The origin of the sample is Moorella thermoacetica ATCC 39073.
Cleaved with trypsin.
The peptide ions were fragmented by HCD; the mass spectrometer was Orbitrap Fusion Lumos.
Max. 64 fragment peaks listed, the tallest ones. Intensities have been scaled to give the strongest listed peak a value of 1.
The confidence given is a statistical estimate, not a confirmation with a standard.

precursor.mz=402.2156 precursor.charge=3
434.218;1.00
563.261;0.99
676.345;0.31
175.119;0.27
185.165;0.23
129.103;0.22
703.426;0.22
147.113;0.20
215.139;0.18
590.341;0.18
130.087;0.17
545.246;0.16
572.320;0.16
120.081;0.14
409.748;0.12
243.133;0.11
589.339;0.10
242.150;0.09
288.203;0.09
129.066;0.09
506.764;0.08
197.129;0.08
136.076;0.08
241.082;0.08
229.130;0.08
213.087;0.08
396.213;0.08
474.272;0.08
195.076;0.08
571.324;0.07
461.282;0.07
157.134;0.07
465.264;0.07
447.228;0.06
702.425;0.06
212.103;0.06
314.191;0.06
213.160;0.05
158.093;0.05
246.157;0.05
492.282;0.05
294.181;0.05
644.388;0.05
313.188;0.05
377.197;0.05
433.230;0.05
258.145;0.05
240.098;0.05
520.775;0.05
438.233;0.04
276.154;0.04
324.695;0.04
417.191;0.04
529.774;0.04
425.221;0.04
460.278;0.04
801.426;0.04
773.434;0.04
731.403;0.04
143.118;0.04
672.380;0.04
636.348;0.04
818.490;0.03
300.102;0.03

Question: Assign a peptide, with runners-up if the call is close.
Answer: QEEGIRPTFK (0.99)

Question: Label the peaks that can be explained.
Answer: y1 147.113, y2 294.181, y4 492.282, y5++ 324.695, y7 818.490, y7++ 409.748, y8++ 474.272, y1-H2O 129.103, y1-NH3 130.087, y8-H2O++ 465.264, b2-H2O 240.098, b2-NH3 241.082, b8-H2O++ 447.228, precursor-H2O+++ 396.213, Imm-F 120.081

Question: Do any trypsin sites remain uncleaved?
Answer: None were missed.

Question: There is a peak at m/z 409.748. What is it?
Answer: Peak at m/z 409.748, assigned y7++: the last 7 residues (GIRPTFK), charge 2+.